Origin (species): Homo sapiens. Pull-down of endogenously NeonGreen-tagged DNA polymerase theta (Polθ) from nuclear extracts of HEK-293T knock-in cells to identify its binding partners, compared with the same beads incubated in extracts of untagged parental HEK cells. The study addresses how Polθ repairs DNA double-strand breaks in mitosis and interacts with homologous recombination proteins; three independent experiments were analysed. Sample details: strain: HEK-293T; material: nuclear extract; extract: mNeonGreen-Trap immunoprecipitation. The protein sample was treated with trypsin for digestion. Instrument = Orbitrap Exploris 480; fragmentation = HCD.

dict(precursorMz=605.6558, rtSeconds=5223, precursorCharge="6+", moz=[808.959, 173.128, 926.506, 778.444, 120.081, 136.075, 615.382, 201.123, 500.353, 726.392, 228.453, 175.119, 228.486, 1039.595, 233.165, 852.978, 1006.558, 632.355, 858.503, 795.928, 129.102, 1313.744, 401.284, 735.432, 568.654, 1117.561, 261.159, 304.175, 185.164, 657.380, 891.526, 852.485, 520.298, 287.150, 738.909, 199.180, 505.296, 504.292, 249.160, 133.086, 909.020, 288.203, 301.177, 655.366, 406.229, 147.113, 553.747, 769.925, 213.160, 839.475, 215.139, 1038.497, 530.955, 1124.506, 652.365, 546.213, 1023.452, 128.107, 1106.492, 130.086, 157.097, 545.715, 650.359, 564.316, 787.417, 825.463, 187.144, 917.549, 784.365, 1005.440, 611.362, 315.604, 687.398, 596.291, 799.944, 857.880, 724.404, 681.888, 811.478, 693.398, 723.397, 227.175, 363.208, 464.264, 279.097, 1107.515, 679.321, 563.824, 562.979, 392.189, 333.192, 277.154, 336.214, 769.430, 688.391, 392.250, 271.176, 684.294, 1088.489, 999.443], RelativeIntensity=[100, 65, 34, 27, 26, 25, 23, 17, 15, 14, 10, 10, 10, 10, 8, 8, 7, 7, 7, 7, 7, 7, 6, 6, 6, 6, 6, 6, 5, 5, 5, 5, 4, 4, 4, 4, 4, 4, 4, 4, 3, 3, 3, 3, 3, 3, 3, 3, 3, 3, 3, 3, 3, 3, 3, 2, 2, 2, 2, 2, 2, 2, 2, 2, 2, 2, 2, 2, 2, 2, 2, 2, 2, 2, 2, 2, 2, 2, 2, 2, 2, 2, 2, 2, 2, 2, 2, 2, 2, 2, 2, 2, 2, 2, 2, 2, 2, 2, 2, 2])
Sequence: EGQPREYYTLDSILFLLNNVHLSHPVYVRR
Reliability: 0.90
PTMs: none | Precursor error: -1.1 ppm | Backbone bonds with an ion: 11 of 29 | Protein's organism: Homo sapiens | Neutral mass: 3627.891 Da | Residues the ladder does not order: E1-Y8, L10-L14, L22-R29
Peak labels: 120.08 = Imm-F, 136.08 = Imm-Y, 175.12 = y1, 530.96 = y13^3, 553.75 = b9-18^2, 563.82 = y9^2, 568.65 = y14^3, 632.36 = y10^2, 655.37 = y16^3, 679.32 = b6-18, 681.89 = y11^2, 738.91 = y12^2, 787.42 = y13-17^2, 795.93 = y13^2, 852.49 = y14^2, 909.02 = y15^2, 1005.44 = b8-18, 1023.45 = b8, 1106.49 = b9-18, 1124.51 = b9
Probably mixed in: TVFRPPLDIYDVLIR, 3+, precursor 606.35. Ions: 201.12 = b2, 288.20 = y2, 401.28 = y3, 500.35 = y4, 504.29 = b4, 615.38 = y5, 778.44 = y6, 811.48 = b7, 891.53 = y7, 926.51 = b8, 1006.56 = y8, 1039.60 = b9, 1313.74 = y11